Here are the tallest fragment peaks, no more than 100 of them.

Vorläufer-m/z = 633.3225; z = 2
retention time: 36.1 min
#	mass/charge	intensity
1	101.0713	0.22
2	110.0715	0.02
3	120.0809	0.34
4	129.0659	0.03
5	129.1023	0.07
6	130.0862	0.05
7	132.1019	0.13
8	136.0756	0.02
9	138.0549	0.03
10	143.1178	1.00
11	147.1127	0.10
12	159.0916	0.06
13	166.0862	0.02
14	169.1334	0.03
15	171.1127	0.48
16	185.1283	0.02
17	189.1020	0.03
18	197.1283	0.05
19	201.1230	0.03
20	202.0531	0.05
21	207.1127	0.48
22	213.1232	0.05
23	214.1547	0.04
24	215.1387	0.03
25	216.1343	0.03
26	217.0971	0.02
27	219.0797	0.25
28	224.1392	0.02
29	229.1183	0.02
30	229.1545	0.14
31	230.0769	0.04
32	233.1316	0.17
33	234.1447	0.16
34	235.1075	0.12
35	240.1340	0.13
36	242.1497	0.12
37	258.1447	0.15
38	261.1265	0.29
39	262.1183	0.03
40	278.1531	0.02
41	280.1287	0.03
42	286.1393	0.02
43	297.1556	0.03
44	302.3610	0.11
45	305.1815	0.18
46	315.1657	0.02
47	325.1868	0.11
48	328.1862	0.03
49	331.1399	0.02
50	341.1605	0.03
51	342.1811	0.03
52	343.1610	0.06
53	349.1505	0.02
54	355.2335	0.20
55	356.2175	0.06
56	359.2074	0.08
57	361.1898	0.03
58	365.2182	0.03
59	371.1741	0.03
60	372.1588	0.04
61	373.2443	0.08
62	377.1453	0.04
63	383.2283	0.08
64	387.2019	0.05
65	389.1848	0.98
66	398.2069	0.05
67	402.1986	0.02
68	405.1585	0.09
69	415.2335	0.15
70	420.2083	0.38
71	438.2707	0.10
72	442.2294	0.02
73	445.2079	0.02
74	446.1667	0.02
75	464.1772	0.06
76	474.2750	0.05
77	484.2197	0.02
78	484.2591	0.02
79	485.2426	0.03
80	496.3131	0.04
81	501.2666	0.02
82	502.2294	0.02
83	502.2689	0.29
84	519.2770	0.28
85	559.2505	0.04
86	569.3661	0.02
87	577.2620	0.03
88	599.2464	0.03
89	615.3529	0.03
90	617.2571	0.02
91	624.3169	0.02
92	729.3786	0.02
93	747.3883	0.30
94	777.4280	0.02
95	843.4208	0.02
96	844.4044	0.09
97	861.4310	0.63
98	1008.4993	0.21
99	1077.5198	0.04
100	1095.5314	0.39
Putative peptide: GLSFNDLVDASK
Match probability: 99%
Not ruled out: -
Molecular formula: C55H88N14O20
Calculated mass: 1264.6299 Da
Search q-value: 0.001
Residues whose order the peaks leave open: G1-L2, D6-L7
Fragment ions: 120.0809 is imm(F), 129.1023 is y1-H2O, 130.0862 is y1-NH3, 143.1178 is a2, 147.1127 is y1, 171.1127 is b2, 201.1230 is LS internal, 207.1127 is SF-CO internal, 216.1343 is y2-H2O, 217.0971 is SF-H2O internal, 229.1183 is DL internal, 230.0769 is ND internal, 234.1447 is y2, 235.1075 is SF internal, 240.1340 is b3-H2O, 258.1447 is b3, 262.1183 is FN internal, 286.1393 is VDA internal, 305.1815 is y3, 328.1862 is DLV internal, 331.1399 is SFN-H2O internal, 343.1610 is NDL internal, 349.1505 is SFN internal, 377.1453 is FND internal, 387.2019 is b4-H2O, 402.1986 is y4-H2O, 420.2083 is y4, 442.2294 is NDLV internal, 464.1772 is SFND internal, 501.2666 is y5-H2O, 502.2294 is b5-NH3, 519.2770 is y5, 617.2571 is b6-NH3, 624.3169 is precursor-H2O++, 729.3786 is y7-H2O, 747.3883 is y7, 843.4208 is y8-H2O, 844.4044 is y8-NH3, 861.4310 is y8, 1008.4993 is y9, 1077.5198 is y10-H2O, 1095.5314 is y10

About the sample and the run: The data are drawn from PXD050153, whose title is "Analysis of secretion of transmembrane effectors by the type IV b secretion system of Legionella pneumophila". Origin (species): Legionella pneumophila. Enzymatic digestion was performed using trypsin. Spectra were acquired by HCD fragmentation; the instrument was Q Exactive.